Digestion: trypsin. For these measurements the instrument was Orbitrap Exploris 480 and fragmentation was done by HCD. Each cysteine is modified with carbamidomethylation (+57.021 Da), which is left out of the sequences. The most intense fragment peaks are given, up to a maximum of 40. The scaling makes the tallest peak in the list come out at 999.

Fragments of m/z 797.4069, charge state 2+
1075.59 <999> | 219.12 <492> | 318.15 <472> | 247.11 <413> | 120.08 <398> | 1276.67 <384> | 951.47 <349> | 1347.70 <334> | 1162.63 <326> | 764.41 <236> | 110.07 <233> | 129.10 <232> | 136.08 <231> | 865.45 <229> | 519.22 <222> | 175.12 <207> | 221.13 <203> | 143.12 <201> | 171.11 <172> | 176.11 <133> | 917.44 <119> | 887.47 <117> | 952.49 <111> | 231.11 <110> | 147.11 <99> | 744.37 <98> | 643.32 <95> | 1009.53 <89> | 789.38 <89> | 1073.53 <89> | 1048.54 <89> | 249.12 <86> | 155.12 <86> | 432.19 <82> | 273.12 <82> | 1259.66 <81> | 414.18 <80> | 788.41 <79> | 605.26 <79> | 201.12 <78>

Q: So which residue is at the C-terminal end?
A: Arginine (R).

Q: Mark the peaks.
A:
175.12  y1+ +R
764.41  y7+
865.45  y8+ +T
1075.59  y10+ +PL
1162.63  y11+ +S
1276.67  y12+ +N
1347.70  y13+ +A
247.11  b2+ +M[Oxidation]V
318.15  b3+ +A
432.19  b4+ +N
519.22  b5+ +S
414.18  b4-H2O+
219.12  a2+
788.41  parent-H2O++
143.12  int(VA-CO)
171.11  int(VA)
201.12  int(SL)
273.12  int(ANS)
120.08  F immonium

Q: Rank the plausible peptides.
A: M[Oxidation]VANSPLTGSLQGFR, probability 0.99

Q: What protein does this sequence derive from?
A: Class I SAM-dependent methyltransferase (RL0803, Q1ML57, Rhizobium johnstonii), residues 298 to 312 (shared; other genes: 2).

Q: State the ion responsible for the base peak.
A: The ion y10+ gives the peak at m/z 1075.59; it corresponds to the last 10 residues (PLTGSLQGFR), charge 1+.

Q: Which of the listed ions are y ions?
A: y1, y7, y8, y10, y11, y12 and y13.